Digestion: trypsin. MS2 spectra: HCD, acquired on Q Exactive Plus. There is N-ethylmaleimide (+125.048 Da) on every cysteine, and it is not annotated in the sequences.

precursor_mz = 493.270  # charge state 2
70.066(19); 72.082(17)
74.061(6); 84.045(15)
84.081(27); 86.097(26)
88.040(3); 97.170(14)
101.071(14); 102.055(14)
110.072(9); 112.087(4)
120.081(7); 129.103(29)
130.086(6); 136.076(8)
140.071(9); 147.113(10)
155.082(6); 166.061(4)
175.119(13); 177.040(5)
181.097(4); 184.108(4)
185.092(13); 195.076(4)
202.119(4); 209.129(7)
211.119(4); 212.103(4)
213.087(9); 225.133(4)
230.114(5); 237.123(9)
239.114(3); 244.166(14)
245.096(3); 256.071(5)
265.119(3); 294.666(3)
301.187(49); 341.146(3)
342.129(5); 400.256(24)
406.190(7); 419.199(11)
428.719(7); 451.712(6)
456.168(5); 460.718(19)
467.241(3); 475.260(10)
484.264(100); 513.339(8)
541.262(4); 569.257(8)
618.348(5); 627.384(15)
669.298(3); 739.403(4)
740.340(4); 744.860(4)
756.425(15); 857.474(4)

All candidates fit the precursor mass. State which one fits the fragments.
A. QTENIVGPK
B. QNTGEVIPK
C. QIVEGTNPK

Choose A, QTENIVGPK.

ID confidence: 0.99
Fragment matches: imm. P (70.066), imm. V (72.082), imm. T (74.061), imm. E-H2O (84.045), imm. K-NH3 (84.081), imm. L/I (86.097), a1 (101.071), imm. E (102.055), y1-H2O (129.103), y1-NH3 (130.086), y1 (147.113), int. GP (155.082), a2 (202.119), b2-H2O (212.103), b2-NH3 (213.087), b2 (230.114), y2 (244.166), y3 (301.187), b3-H2O (341.146), b3-NH3 (342.129), y4 (400.256), b4-NH3 (456.168), parent-H2O^2 (484.264), y5 (513.339), b5-NH3 (569.257), y6 (627.384), y7-NH3 (739.403), y7 (756.425), y8 (857.474)